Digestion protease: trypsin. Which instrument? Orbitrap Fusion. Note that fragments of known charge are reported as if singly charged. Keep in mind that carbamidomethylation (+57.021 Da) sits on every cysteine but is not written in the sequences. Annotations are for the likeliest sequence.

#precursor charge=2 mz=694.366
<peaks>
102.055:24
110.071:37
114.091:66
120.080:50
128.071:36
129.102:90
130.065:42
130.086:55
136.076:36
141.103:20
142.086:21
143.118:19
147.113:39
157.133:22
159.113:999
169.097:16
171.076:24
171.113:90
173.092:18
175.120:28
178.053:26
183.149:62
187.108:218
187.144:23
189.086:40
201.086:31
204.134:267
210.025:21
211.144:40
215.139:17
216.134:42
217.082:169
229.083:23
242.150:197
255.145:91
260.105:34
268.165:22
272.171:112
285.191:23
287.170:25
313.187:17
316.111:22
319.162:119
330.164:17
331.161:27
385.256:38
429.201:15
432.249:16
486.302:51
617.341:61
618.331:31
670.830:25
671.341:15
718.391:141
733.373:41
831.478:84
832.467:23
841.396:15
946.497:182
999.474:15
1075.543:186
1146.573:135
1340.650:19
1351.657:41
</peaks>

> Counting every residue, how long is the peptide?
Number of residues: 13.

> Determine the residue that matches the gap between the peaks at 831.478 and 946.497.
The residue mass of aspartate (D) is 115.027, which matches the gap of 115.019.

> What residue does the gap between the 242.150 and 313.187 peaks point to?
The observed gap, 71.037, agrees with the residue mass of alanine (A), 71.037.

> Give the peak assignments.
175.120 = y1+ +R | 272.171 = y2+ +P | 385.256 = y3+ +L | 486.302 = y4+ +T | 617.341 = y5+ +M | 718.391 = y6+ +T | 831.478 = y7+ +L | 946.497 = y8+ +D | 1075.543 = y9+ +E | 1146.573 = y10+ +A | 242.150 = b3+ +AGL | 313.187 = b4+ +A | 255.145 = y2-NH3+ | 285.191 = a4+ | 316.111 = AED internal | 330.164 = DLT internal | 102.055 = E immonium

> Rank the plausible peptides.
* AGLAEDLTMTLPR [0.99]

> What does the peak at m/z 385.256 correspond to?
m/z 385.256 is y3+: the last 3 residues (LPR), charge 1+.

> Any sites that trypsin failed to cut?
No missed sites.

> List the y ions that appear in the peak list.
y1, y2, y3, y4, y5, y6, y7, y8, y9 and y10.